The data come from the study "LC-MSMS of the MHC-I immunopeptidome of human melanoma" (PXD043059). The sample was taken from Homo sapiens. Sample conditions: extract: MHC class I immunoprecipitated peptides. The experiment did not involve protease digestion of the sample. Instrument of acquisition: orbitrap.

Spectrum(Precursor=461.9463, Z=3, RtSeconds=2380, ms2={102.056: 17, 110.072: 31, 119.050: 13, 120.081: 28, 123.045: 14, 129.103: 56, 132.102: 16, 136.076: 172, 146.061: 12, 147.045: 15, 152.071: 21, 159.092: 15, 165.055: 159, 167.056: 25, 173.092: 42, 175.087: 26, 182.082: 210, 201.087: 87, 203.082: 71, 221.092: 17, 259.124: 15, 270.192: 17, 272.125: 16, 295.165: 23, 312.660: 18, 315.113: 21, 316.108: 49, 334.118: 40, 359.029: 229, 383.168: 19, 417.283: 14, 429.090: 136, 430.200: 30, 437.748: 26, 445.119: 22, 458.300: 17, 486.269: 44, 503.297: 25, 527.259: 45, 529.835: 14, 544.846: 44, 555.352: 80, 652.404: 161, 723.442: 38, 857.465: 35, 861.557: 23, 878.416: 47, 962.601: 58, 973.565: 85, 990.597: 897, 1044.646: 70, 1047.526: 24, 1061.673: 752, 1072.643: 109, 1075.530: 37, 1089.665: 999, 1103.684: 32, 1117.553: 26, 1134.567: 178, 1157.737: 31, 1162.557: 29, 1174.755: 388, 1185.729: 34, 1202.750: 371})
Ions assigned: 182.082 [y1 +Y] | 295.165 [y2 +I] | 270.192 [b2 +RL] | 861.557 [b7] | 990.597 [b8 +E] | 1089.665 [b9 +V] | 1202.750 [b10 +I] | 973.565 [b8-17] | 1072.643 [b9-17] | 1185.729 [b10-17] | 962.601 [a8] | 1061.673 [a9] | 1174.755 [a10] | 102.056 [imm. E] | 110.072 [imm. H] | 136.076 [imm. Y]
Proposed peptides:
  RLRKHGLEVIY [0.99]
Modifications: none | Error: +1.7 ppm | Observed mass: 1382.817 Da